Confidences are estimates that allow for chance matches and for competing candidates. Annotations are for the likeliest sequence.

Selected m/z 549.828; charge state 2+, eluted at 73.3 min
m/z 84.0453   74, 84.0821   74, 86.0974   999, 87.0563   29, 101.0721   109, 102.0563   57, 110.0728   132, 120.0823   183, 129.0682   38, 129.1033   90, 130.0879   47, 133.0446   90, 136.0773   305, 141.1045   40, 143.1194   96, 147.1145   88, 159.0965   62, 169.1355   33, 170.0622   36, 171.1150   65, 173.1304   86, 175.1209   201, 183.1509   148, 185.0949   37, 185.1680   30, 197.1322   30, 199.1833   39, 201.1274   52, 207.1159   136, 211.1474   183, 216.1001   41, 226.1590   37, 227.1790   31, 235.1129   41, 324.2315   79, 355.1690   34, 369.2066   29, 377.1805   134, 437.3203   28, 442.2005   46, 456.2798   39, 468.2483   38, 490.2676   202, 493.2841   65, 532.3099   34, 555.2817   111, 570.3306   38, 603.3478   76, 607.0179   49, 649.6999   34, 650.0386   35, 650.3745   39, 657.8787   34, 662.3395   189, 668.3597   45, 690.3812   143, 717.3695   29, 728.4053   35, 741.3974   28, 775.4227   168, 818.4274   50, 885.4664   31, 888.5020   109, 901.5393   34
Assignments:
- 175.1209: y1
- 662.3395: y5
- 775.4227: y6
- 888.5020: y7
- 493.2841: y8++
- 211.1474: b2
- 324.2315: b3
- 437.3203: b4
- 183.1509: a2
- 86.0974: imm(L/I)
- 133.0446: imm(C(cam))
First choice: LPLIIVC[Carbamidomethyl]DR 98%
Modifications: carbamidomethylation on C7
Molecular formula: C49H87N13O13S
Monoisotopic mass: 1097.6267 Da
Backbone bonds with an ion: 5 of 8
Residues the ladder does not order: I5-D8

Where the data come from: The sample was prepared from Homo sapiens. Conditions of this sample: strain: HK-2; material: cells. Enzyme used for proteolysis: trypsin. For these measurements the instrument was Q Exactive and fragmentation was done by HCD.